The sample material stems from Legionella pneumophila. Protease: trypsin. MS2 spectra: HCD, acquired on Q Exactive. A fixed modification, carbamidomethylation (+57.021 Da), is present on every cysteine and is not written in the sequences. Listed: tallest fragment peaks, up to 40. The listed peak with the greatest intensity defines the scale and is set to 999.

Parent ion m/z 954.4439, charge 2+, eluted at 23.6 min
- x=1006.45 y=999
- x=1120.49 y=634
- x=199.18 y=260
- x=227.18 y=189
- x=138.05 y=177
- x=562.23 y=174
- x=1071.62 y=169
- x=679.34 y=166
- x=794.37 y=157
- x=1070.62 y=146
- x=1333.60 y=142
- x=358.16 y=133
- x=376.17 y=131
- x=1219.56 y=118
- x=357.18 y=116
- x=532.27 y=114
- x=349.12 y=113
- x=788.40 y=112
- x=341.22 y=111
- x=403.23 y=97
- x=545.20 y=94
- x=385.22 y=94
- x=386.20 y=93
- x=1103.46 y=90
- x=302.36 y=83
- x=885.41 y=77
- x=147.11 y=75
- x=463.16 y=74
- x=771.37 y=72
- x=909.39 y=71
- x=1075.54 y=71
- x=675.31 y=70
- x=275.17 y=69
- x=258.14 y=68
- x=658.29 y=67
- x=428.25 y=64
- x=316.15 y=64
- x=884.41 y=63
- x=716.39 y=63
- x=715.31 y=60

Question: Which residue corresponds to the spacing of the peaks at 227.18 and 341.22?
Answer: Here the gap is 114.04, a match for asparagine (N) with its residue mass of 114.04.

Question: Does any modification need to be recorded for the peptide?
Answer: Yes. Reportable: oxidation on M5.

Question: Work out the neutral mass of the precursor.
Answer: Take the m/z, subtract 1.00728, multiply what remains by 2, and you get 1906.873 Da.

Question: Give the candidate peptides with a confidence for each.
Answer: IINSM(ox)NVNPDDFEQQK (99%)

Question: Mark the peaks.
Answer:
147.11  y_1
199.18  a_2
227.18  b_2
258.14  y_2-NH3
275.17  y_2
341.22  b_3
349.12  internal-NSM(ox)
385.22  y_3-H2O
386.20  y_3-NH3
403.23  y_3
428.25  b_4
463.16  internal-NSM(ox)N
532.27  y_4
679.34  y_5
771.37  b_7-NH3
788.40  b_7
794.37  y_6
885.41  b_8-NH3
909.39  y_7
1006.45  y_8
1103.46  y_9-NH3
1120.49  y_9
1219.56  y_10
1333.60  y_11